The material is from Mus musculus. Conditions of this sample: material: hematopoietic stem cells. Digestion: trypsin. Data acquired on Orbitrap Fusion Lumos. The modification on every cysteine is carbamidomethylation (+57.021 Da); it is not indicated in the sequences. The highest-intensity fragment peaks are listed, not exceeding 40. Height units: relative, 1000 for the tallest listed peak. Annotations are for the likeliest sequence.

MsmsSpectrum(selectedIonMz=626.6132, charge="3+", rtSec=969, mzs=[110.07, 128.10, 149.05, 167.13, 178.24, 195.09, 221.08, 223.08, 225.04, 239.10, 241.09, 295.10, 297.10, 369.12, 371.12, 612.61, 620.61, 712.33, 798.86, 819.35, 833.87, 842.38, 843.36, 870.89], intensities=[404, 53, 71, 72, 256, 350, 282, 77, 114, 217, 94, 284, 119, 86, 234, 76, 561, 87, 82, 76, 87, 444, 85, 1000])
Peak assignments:
mz,ion
110.07,imm H
195.09,b_2+
620.61,p-H2O+++
798.86,y_16++
833.87,y_17-NH3++
842.38,y_17++
843.36,b_18-H2O++
870.89,y_18++
Interpretation: HGSSSGSSSRYGQHGSGSR
Reliability: 60%